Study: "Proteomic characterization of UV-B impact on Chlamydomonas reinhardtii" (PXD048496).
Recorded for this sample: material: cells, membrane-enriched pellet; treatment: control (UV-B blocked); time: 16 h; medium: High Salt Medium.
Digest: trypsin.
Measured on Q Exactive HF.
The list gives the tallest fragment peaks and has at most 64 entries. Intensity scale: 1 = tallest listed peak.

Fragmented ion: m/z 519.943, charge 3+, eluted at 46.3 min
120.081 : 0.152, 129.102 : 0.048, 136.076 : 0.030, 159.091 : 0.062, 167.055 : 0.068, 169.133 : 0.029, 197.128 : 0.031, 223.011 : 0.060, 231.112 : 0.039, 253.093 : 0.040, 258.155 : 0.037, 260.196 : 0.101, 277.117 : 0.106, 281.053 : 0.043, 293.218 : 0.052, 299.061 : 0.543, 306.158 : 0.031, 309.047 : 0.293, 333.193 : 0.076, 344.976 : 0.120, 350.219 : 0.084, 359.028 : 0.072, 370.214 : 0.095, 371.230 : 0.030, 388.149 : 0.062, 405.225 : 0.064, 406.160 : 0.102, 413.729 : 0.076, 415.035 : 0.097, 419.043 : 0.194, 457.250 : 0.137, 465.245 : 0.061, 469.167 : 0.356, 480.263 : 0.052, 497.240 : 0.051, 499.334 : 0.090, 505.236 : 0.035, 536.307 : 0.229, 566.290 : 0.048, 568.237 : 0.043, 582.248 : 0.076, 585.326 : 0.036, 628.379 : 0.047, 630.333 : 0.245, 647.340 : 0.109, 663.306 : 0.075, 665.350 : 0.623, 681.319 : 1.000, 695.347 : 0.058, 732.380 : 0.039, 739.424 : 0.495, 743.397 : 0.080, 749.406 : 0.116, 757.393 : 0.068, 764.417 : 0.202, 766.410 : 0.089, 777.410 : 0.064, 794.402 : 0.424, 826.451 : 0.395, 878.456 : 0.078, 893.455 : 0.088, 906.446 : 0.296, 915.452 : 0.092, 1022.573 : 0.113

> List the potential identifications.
{"LVHDTDIVEFELK": 0.99}

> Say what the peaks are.
120.081 imm F, 129.102 y1-H2O+, 260.196 y2+, 350.219 b3+, 371.230 y3-H2O+, 388.149 EFE-H2O internal, 406.160 EFE internal, 465.245 b4+, 469.167 HDTD internal, 536.307 y4+, 566.290 b5+, 647.340 y5-H2O+, 663.306 b6-H2O+, 665.350 y5+, 681.319 b6+, 764.417 y6+, 766.410 a7+, 794.402 b7+
Apparently also in the isolation window: TRFPQFEFPVSPGKPGQR [z=4] - 258.155 b2+, 405.225 b3+, 457.250 y4+, 630.333 b5+, 739.424 y7+, 826.451 y8+, 906.446 b7+, 1022.573 y10+